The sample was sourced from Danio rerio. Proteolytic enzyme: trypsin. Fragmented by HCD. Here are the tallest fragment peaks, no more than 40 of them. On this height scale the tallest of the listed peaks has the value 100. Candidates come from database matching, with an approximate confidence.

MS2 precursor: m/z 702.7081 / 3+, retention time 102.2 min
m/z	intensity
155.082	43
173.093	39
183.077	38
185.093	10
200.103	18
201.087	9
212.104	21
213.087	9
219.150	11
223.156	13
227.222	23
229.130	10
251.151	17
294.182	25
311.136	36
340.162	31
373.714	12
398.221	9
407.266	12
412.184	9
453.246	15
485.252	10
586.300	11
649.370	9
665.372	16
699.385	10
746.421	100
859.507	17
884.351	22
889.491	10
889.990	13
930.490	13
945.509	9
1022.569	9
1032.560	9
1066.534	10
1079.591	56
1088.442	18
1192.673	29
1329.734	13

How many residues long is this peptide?
Residues: 18.

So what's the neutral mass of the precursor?
Neutral mass: 2105.102 Da; formula: (m/z − 1.00728) × 3.

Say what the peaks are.
294.182 → y2 +FK
407.266 → y3 +L
649.370 → y5 +NQ
746.421 → y6 +P
373.714 → y6^2
859.507 → y7 +L
1022.569 → y8 +Y
1079.591 → y9 +G
1192.673 → y10 +L
1329.734 → y11 +H
665.372 → y11^2
889.491 → y15^2
201.087 → b2 +EA
183.077 → b2-H2O
311.136 → b3-H2O
412.184 → b4-H2O
1066.534 → b10-H2O
173.093 → a2
200.103 → internal AQ
212.104 → internal PN
223.156 → internal LH-CO
251.151 → internal LH
340.162 → internal PNQ
398.221 → internal FLH
453.246 → internal LPNQ
485.252 → internal SFLH
889.990 → y15^2 13C

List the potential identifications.
EAQTSFLHLGYLPNQLFK - confident, 99%